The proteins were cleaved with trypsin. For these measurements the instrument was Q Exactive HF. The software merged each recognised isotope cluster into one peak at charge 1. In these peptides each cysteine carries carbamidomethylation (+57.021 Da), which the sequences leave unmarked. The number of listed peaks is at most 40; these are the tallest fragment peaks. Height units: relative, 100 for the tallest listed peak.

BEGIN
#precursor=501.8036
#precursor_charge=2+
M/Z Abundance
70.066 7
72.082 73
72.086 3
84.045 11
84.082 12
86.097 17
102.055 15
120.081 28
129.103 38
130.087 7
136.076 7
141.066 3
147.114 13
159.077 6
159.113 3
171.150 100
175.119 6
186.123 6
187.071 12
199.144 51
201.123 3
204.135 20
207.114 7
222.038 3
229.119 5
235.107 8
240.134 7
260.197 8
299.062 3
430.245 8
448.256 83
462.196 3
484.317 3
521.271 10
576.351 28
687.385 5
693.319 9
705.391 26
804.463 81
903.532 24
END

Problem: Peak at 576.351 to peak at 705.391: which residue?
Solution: The gap comes to 129.040. The residue that fits is glutamate (E), residue mass 129.043.

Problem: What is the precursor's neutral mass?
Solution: 1001.593 Da, calculated as (m/z − 1.00728) × 2.

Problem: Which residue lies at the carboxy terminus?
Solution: Residue: lysine (K).

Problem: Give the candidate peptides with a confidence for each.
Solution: VVVEKPFGK
Reliability: 99%

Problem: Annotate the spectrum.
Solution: imm(P) 70.066, imm(V) 72.082, imm(E-H2O) 84.045, imm(K-NH3) 84.082, imm(E) 102.055, imm(F) 120.081, y1-H2O 129.103, y1-NH3 130.087, y1 147.114, a2 171.150, y2-H2O 186.123, b2 199.144, internal VE-CO 201.123, y2 204.135, internal VE 229.119, y4-H2O 430.245, y4 448.256, y5 576.351, y6-H2O 687.385, y6 705.391, y7 804.463, y8 903.532

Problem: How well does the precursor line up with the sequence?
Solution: +1.7 ppm, based on a calculated m/z of 501.8028.

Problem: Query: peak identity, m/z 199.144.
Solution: The ion b2 accounts for m/z 199.144: the first 2 residues (VV), charge 1+.